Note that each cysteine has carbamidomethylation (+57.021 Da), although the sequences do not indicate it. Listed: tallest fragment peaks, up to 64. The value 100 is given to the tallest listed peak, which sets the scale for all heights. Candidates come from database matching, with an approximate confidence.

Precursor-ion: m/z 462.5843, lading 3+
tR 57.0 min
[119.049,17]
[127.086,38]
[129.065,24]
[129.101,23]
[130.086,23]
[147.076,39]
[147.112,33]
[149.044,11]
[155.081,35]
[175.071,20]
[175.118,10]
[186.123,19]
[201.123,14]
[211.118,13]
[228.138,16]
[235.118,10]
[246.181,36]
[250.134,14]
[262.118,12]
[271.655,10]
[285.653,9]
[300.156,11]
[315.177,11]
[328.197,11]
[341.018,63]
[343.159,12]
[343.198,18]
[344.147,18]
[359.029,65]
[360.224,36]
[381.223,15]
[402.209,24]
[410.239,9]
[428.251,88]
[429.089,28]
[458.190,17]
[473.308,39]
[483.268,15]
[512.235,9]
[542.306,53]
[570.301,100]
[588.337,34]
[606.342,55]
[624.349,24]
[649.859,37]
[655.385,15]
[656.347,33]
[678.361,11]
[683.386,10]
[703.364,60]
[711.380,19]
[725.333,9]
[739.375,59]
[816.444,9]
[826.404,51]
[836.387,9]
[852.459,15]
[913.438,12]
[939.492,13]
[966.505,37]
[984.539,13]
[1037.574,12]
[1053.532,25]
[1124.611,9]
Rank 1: SSARPALDDINVK
Posterior probability: 99%
Modifications: none | Molecular formula: C58H100N18O21 | Theoretical neutral mass: 1384.7310 Da | Intensity explained: 48% | Source protein: Cell division ATP-binding protein FtsE (ftsE, O05779) | Taxon: Mycobacterium tuberculosis | Precursor neutral mass: 1384.731 Da
Peak assignments:
[119.049,17] ?
[127.086,38] ?
[129.065,24] ?
[129.101,23] y1-H2O
[130.086,23] y1-NH3
[147.076,39] a2
[147.112,33] y1
[149.044,11] ?
[155.081,35] ?
[175.071,20] b2
[175.118,10] ?
[186.123,19] ?
[201.123,14] ?
[211.118,13] ?
[228.138,16] ?
[235.118,10] ?
[246.181,36] y2
[250.134,14] b5++
[262.118,12] ?
[271.655,10] ?
[285.653,9] b6++
[300.156,11] internal ALD
[315.177,11] internal SAR
[328.197,11] ?
[341.018,63] ?
[343.159,12] internal DIN
[343.198,18] y3-NH3
[344.147,18] internal LDD
[359.029,65] ?
[360.224,36] y3
[381.223,15] ?
[402.209,24] b4
[410.239,9] ?
[428.251,88] ?
[429.089,28] ?
[458.190,17] internal DDIN
[473.308,39] y4
[483.268,15] ?
[512.235,9] internal PALDD
[542.306,53] a6
[570.301,100] b6
[588.337,34] y5
[606.342,55] y11++
[624.349,24] ?
[649.859,37] y12++
[655.385,15] a7
[656.347,33] ?
[678.361,11] ?
[683.386,10] b7
[703.364,60] y6
[711.380,19] ?
[725.333,9] ?
[739.375,59] ?
[816.444,9] y7
[826.404,51] ?
[836.387,9] ?
[852.459,15] ?
[913.438,12] b9
[939.492,13] ?
[966.505,37] ?
[984.539,13] y9
[1037.574,12] ?
[1053.532,25] ?
[1124.611,9] ?

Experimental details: In terms of species, the sample is from Mycobacterium tuberculosis H37Rv. Protein digestion was performed with trypsin. Recorded on Orbitrap Eclipse.